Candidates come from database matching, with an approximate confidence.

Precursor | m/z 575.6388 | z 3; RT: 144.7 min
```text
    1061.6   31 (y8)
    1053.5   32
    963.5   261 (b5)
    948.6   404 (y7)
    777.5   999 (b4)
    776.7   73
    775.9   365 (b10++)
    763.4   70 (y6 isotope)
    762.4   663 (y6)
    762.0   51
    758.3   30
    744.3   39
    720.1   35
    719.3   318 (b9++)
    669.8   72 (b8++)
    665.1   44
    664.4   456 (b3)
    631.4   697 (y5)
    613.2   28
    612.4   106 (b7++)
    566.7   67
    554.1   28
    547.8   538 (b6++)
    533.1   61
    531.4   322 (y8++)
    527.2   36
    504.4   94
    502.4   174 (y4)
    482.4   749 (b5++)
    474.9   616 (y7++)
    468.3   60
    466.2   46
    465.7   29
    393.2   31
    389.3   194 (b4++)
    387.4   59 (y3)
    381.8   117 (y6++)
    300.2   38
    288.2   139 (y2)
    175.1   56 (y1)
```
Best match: [TMTpro]-DLMLWMEDVIR
Reliability: firm, 99%
Modified residues: a TMTpro tag on the N-terminus
Matched intensity: 90%
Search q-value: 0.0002
Protein match: Spectrin beta chain, non-erythrocytic 1 (Sptbn1, Q62261)
Position in protein: 1922-1932
Order not shown by the fragments: D1-M3

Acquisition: In terms of species, the sample is from Mus musculus. Sample details: material: retina; mixed conditions: nine mouse strains at 4, 12 and 18 months, both sexes, plus pooled carrier channel. Proteolysis: trypsin. Mass spectrometer Orbitrap Eclipse, fragmentation CID. Fragment tolerance: 0.5 m/z.